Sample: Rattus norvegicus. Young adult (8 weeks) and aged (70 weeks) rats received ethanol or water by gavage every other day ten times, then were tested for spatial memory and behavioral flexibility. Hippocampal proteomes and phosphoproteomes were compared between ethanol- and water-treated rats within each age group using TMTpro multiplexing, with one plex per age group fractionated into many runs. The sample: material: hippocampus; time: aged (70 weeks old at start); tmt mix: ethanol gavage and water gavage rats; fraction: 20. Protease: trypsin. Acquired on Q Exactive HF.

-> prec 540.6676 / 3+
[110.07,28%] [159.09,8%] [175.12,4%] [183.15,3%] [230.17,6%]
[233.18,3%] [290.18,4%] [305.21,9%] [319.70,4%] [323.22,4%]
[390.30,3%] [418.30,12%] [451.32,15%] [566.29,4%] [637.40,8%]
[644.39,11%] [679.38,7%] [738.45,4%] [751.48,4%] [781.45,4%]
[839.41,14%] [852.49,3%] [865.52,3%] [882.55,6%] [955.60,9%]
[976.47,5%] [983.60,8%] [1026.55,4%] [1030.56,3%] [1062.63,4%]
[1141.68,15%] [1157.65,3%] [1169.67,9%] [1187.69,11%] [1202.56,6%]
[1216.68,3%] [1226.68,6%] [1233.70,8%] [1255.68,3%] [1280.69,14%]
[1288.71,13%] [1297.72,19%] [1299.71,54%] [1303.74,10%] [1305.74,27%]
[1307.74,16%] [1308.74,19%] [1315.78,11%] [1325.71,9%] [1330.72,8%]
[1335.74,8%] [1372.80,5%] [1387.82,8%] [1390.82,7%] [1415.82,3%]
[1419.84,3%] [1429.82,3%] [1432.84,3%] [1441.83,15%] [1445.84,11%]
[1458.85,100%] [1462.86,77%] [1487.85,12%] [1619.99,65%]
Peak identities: y1 (451.32) | y2 (637.40) | y3 (738.45) | y4 (852.49) | y6 (1062.63) | b5 (882.55) | b6 (983.60) | b7 (1169.67) | b3-NH3++ (319.70) | b4-NH3 (751.48) | b5-NH3 (865.52) | a6 (955.60) | a7 (1141.68) | p (1619.99) | imm. W (159.09) | tag ion (305.21)
Top candidate: [+304.2071]-PRPLNTWK[+304.2071] 85%
Explained intensity: 22% | Bonds covered: 5 of 7 | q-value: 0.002 | Organism: Rattus norvegicus | Observed mass: 1618.981 Da | Order not shown by the fragments: P1-R2, P3-L4